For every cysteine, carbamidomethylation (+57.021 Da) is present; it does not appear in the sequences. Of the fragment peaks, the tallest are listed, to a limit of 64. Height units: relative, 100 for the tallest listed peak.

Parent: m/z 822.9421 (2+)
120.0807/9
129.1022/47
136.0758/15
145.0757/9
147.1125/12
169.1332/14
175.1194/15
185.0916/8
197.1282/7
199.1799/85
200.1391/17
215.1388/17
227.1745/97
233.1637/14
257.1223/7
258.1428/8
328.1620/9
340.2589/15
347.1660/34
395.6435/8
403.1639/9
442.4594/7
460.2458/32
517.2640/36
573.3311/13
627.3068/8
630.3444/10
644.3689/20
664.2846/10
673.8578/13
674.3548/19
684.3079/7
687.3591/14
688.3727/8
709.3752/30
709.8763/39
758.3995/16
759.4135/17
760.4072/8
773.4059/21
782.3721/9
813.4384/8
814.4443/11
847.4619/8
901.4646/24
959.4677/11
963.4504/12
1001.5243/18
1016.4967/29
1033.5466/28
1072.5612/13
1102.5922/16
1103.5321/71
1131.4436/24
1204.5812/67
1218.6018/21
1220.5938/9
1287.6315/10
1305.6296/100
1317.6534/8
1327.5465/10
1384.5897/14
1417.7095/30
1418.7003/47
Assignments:
175.1194 → y1
347.1660 → y3
460.2458 → y4
573.3311 → y5
644.3689 → y6
773.4059 → y7
901.4646 → y8
1016.4967 → y9
1103.5321 → y10
1204.5812 → y11
1305.6296 → y12
1418.7003 → y13
227.1745 → b2
340.2589 → b3
1001.5243 → b9
1072.5612 → b10
1287.6315 → y12-H2O
199.1799 → a2
814.4443 → precursor-NH3^2
197.1282 → internal-IT-H2O
215.1388 → internal-IT
Suggested sequence: LLITTSDQEAIIGDR (confidence 99%)
Modified residues: none
Molecular formula: C70H121N19O26
Precursor mass error: -2.0 ppm
Cleavages seen: 12 of 14
From protein: LysM peptidoglycan-binding domain-containing protein (JAZ07_09160, A0A9E4KD98)
Residues: 210-224
Order taken from the database: G13-D14

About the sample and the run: Digest: trypsin. Setup: Q Exactive HF, HCD.